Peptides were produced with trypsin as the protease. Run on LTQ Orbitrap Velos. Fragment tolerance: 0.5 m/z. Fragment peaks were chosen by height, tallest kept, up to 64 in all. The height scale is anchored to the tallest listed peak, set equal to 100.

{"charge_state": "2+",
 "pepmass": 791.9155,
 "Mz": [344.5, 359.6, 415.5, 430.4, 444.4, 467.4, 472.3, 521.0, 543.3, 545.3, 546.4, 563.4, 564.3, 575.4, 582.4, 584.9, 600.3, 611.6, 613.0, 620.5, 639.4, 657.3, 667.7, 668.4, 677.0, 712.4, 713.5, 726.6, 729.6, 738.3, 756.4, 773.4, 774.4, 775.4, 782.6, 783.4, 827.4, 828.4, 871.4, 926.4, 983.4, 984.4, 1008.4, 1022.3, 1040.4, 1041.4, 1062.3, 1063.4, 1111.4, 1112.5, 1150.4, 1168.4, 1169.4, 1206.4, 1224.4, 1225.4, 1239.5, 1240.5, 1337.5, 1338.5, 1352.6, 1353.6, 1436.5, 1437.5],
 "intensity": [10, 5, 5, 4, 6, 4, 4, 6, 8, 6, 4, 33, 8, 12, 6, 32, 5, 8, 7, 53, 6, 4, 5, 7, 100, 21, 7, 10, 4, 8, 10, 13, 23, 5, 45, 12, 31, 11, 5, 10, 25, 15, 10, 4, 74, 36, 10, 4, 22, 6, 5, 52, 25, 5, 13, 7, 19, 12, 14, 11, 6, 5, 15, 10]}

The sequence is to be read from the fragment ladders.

The precursor, m/z 791.9155 with charge state 2+, has neutral mass 1581.816 Da.

y ladder, read from the C-terminal end, beginning with water plus a proton (19.018):
y(n) 712.4: +693.4 = unidentified residues
y(n) 827.4: +115.0 = D
y(n) 926.4: +99.0 = V
y(n) 983.4: +57.0 = G
y(n) 1040.4: +57.0 = G
y(n) 1111.4: +71.0 = A
y(n) 1168.4: +57.0 = G
y(n) 1239.5: +71.1 = A
y(n) 1352.6: +113.1 = L/I
Intact peptide (MH+) less the final y ion: 230.2 = a gap that may be D + D, or E + T, or M + V (this step gives no order)

b series, read from the N-terminus, starting from a proton (1.007):
b(n) 543.3: +542.3 = unidentified residues
b(n) 756.4: +213.1 = a gap that may be G + R, or N + V (this step gives no order)
b(n) 871.4: +115.0 = D
b(n) 1008.4: +137.0 = H
b(n) 1224.4: +216.0 = a gap that may be D + T, or E + S (this step gives no order)
b(n) 1337.5: +113.1 = L/I
b(n) 1436.5: +99.0 = V
Spacing between the final b ion and MH+ minus water: 128.3 = K/Q

From these steps alone: <gap 230.2>LAGAGGVDH<gap 216.0>LV(K/Q). Read L as L or I.

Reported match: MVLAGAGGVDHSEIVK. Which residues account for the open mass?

MV weighs 230.109, for the gap of 230.2.
SE weighs 216.075, for the gap of 216.0.
Peptide mass: 1581.818 Da (calculated).

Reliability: very high, 99%
Assigned peaks: 543.3 b6, 584.9 y12++, 620.5 y13++, 667.7 y14-H2O++, 677.0 y14++, 712.4 y6, 713.5 y6 iso1, 726.6 y15++, 738.3 b9-H2O, 756.4 b9, 782.6 prec-H2O++, 827.4 y7, 828.4 y7 iso1, 871.4 b10, 926.4 y8, 983.4 y9, 984.4 y9 iso1, 1008.4 b11, 1022.3 y10-H2O, 1040.4 y10, 1041.4 y10 iso1, 1111.4 y11, 1112.5 y11 iso1, 1150.4 y12-H2O, 1168.4 y12, 1169.4 y12 iso1, 1206.4 b13-H2O, 1224.4 b13, 1225.4 b13 iso1, 1239.5 y13, 1240.5 y13 iso1, 1337.5 b14, 1338.5 b14 iso1, 1352.6 y14, 1353.6 y14 iso1, 1436.5 b15, 1437.5 b15 iso1